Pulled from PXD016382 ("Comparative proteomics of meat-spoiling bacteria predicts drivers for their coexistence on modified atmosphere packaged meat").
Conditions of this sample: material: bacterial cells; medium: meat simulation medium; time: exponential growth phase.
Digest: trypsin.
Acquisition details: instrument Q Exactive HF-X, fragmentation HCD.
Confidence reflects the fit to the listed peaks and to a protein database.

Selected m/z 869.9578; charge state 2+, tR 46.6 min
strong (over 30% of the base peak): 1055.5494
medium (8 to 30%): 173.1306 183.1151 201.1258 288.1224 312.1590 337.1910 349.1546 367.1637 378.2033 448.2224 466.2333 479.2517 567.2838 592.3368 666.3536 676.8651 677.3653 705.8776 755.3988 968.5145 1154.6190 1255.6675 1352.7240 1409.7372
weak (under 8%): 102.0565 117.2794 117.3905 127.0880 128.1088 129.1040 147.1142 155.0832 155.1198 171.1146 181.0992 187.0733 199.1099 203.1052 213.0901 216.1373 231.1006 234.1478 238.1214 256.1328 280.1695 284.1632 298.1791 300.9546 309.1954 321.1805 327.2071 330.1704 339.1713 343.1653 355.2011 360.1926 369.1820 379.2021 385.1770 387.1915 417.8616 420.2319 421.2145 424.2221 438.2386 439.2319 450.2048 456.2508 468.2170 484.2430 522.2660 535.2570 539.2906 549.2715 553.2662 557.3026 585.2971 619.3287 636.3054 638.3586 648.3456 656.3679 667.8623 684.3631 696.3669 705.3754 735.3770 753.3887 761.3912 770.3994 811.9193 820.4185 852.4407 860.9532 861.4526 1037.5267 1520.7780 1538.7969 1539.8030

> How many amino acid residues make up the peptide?
Its length is 17 residues.

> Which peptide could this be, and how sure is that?
VTEGPTVSVNYLTGSSK (0.99)

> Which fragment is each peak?
y1 (147.11) | y2 (234.15) | y3 (321.18) | y4 (378.20) | y5 (479.25) | y6 (592.34) | y7 (755.40) | y9 (968.51) | y10 (1055.55) | y11 (1154.62) | y12 (1255.67) | y13 (1352.72) | y13^2 (676.87) | y14 (1409.74) | y14^2 (705.38) | y15 (1538.80) | y16^2 (820.42) | b2 (201.13) | b3 (330.17) | b4 (387.19) | b5 (484.24) | b6 (585.30) | b7 (684.36) | y1-H2O (129.10) | y2-H2O (216.14) | y4-H2O (360.19) | y12-H2O^2 (619.33) | y13-H2O^2 (667.86) | y14-H2O^2 (696.37) | y15-H2O (1520.78) | y15-NH3^2 (761.39) | b2-H2O (183.12) | b3-H2O (312.16) | b4-H2O (369.18) | b5-H2O (466.23) | b6-H2O (567.28) | b7-H2O (666.35) | b8-H2O (753.39) | a2 (173.13) | a5 (456.25) | a6 (557.30) | a7 (656.37) | prec-H2O^2 (860.95) | prec-NH3^2 (861.45) | int(GP-CO) (127.09) | int(GP) (155.08) | int(PT-CO) (171.11) | int(PT-H2O) (181.10) | int(EG) (187.07) | int(PT) (199.11) | int(TE-CO) (203.11) | int(TE-H2O) (213.09) | int(TE) (231.10) | int(GPT-H2O) (238.12) | int(GPT) (256.13) | int(PTV-H2O) (280.17) | int(TEG) (288.12) | int(PTV) (298.18) | int(GPTV) (355.20) | int(TEGP) (385.18) | imm. E (102.06) | y13^2 13C (677.37) | y14^2 13C (705.88) | y15 13C (1539.80)

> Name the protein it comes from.
Pur operon repressor (purR, A0AB35G263, Leuconostoc gelidum), residues 165 to 181; it is shared, with other genes numbering 1.